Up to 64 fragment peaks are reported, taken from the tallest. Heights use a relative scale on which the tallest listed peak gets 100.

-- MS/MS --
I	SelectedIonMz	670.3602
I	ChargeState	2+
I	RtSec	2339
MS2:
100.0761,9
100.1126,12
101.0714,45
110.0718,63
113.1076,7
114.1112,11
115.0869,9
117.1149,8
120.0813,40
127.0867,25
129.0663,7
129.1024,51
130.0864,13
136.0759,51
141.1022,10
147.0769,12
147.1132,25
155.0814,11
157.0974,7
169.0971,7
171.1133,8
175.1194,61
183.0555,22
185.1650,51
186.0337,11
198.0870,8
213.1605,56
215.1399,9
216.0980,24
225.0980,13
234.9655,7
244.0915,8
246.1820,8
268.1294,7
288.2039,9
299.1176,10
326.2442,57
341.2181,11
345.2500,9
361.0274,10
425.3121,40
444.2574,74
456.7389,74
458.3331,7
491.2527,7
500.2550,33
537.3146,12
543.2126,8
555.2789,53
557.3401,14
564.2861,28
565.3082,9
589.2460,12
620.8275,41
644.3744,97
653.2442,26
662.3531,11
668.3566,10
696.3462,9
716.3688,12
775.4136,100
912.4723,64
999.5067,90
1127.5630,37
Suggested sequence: VLQSHMSLPATR
Confidence: 0.99
Competing matches: none in contention
Mods: none
Formula: C57H98N18O17S
Mass error: -1.5 ppm
Intensity explained: 65%
Source protein: AP-1 complex subunit gamma-like 2 (AP1G2, O75843)
Taxon: Homo sapiens
Precursor neutral mass: 1338.706 Da
Peak labels: immonium Q = 101.0714, immonium H = 110.0718, PA-28 internal = 141.1022, PA internal = 169.0971, y1 = 175.1194, a2 = 185.1650, QS-18 internal = 198.0870, b2 = 213.1605, QS internal = 216.0980, SH internal = 225.0980, b3 = 341.2181, y4 = 444.2574, y8^2 = 456.7389, y9-18^2 = 491.2527, y9^2 = 500.2550, a5 = 537.3146, y10-18^2 = 555.2789, y5 = 557.3401, y10^2 = 564.2861, b5 = 565.3082, y11^2 = 620.8275, y6 = 644.3744, a6 = 668.3566, b6 = 696.3462, y7 = 775.4136, y8 = 912.4723, y9 = 999.5067, y10 = 1127.5630

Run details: Taxon: Homo sapiens. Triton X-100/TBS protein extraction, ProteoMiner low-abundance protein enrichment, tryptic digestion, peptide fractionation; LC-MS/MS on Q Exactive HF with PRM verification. Conditions of this sample: material: kidney tissue; method: LC-MS/MS, Q Exactive HF. The digestion used trypsin. Note that fragmentation was by HCD.